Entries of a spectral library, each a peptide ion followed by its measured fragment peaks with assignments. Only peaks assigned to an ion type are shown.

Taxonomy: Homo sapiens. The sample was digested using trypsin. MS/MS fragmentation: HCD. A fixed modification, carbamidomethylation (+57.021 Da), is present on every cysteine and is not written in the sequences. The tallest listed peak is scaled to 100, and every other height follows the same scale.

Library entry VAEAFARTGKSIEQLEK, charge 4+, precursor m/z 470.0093
> 102.055 (39) imm. E
> 120.081 (61) imm. F
> 129.103 (67) y1-H2O
> 130.086 (35) y1-NH3
> 143.118 (65) a2
> 147.113 (50) y1
> 171.113 (32) b2
> 173.092 (71) internal-AE-CO
> 173.129 (19) internal-SI-CO
> 183.113 (10) internal-SI-H2O
> 186.124 (13) internal-GK
> 201.087 (60) internal-AE
> 201.125 (13) internal-SI
> 258.145 (15) y2-H2O
> 272.125 (12) internal-AEA
> 276.155 (16) y2
> 371.194 (6) b4
> 389.240 (7) y3
> 517.302 (12) y4
> 526.627 (22) y14³⁺
> 569.641 (12) y15³⁺
> 593.321 (41) y16³⁺
> 646.343 (19) y5
> 680.385 (22) y12²⁺
> 753.918 (44) y13²⁺
> 759.419 (9) y6
> 789.437 (100) y14²⁺
How sure: 99%

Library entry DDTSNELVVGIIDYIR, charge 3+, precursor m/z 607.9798
> 175.119 (14) y1
> 203.067 (8) a2
> 229.118 (4) internal-ID
> 231.061 (11) b2
> 244.093 (5) internal-NE
> 288.203 (4) y2
> 314.098 (53) b3-H2O
> 331.124 (6) internal-SNE
> 332.109 (4) b3
> 357.177 (6) internal-NEL
> 444.210 (5) internal-SNEL
> 451.266 (42) y3
> 566.294 (56) y4
> 644.216 (8) b6-H2O
> 662.227 (23) b6
> 679.377 (80) y5
> 757.298 (11) b7-H2O
> 758.287 (9) b7-NH3
> 775.311 (16) b7
> 792.461 (20) y6
> 849.482 (100) y7
> 856.368 (11) b8-H2O
> 857.355 (8) b8-NH3
> 874.376 (11) b8
> 948.552 (46) y8
> 1030.463 (5) b10
> 1047.620 (11) y9
How sure: 99%